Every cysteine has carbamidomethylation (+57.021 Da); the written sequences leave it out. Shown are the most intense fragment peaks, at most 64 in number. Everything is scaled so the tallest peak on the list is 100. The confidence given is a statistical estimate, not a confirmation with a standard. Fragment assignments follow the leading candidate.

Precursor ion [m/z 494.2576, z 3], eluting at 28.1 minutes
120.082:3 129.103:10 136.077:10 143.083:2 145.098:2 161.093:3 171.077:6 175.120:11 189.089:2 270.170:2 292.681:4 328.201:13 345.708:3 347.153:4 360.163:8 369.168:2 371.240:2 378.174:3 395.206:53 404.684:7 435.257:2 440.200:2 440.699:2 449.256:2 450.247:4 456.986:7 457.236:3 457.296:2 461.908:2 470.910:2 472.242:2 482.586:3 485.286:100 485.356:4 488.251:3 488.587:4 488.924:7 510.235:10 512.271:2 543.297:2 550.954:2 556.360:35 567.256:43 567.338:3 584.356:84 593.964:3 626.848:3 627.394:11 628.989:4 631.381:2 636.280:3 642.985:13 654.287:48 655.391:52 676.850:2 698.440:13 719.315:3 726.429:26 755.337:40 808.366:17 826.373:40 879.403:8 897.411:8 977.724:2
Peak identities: y(1) +R at 175.120 | y(3) +GY at 395.206 | y(4) +D at 510.235 | y(5) +G at 567.256 | y(6) +S at 654.287 | y(7) +T at 755.337 | y(7)++ at 378.174 | y(8) +A at 826.373 | y(9) +A at 897.411 | b(3) +RLT at 371.240 | b(4) +N at 485.286 | b(5) +V at 584.356 | b(5)++ at 292.681 | b(6) +A at 655.391 | b(6)++ at 328.201 | b(7) +A at 726.429 | y(6)-H2O at 636.280 | y(7)-H2O++ at 369.168 | y(8)-H2O at 808.366 | y(8)-H2O++ at 404.684 | y(9)-H2O at 879.403 | y(9)-H2O++ at 440.200 | y(9)-NH3++ at 440.699 | a(5) at 556.360 | a(6) at 627.394 | parent-H2O+++ at 488.251 | parent-NH3+++ at 488.587 | int. AA at 143.083 | int. TS-CO at 161.093 | int. TS-H2O at 171.077 | int. TS at 189.089 | imm(Y) at 136.077 | parent-NH3+++ isotope at 488.924
Plausible peptides: {"RLTNVAATSGDGYR": "99%"}
Explained intensity: 85%
Bonds covered: 10 of 13
Measured neutral mass: 1479.751 Da
Order taken from the database: R1-T3, G12-Y13

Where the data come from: The sample comes from Homo sapiens. Fragmentation was carried out by HCD.